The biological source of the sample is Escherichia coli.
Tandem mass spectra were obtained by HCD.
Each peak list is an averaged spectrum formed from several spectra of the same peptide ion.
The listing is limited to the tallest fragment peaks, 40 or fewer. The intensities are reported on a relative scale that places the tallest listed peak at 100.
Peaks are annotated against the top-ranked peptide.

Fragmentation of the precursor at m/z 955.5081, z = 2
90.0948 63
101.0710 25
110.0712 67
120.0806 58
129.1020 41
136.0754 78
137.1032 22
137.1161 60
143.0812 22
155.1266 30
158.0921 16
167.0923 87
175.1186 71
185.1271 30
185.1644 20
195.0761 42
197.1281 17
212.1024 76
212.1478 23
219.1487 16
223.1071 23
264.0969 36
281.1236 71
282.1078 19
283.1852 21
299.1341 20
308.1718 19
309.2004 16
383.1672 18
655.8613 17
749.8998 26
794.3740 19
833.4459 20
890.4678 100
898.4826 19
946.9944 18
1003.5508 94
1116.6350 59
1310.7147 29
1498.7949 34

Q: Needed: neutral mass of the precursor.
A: Neutral mass = 2 × (m/z − 1.00728) = 1909.002 Da.

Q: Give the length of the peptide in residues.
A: It has 18 residues.

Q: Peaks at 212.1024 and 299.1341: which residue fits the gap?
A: The gap is 87.0317, which matches serine (S), residue mass 87.0320.

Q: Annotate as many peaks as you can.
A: [(175.1186, "y1"), (833.4459, "y8"), (890.4678, "y9"), (1003.5508, "y10"), (1116.6350, "y11"), (1310.7147, "y12"), (655.8613, "y12++"), (1498.7949, "y14"), (749.8998, "y14++"), (898.4826, "y17++"), (212.1024, "b2"), (299.1341, "b3"), (794.3740, "b7"), (158.0921, "y1-NH3"), (195.0761, "b2-NH3"), (281.1236, "b3-H2O"), (282.1078, "b3-NH3"), (946.9944, "parent-NH3++"), (308.1718, "internal H[Carbamidomethyl]L"), (383.1672, "internal STH[Carbamidomethyl]"), (110.0712, "imm(H)")]

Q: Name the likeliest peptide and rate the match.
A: NPSISTH[Carbamidomethyl]LLGSNASSVIR
Conf.: very strong
Lower-ranked matches: none in contention

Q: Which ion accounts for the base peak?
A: The peak at m/z 890.4678 is the ion y9, which here means the last 9 residues (GSNASSVIR), charge 1+.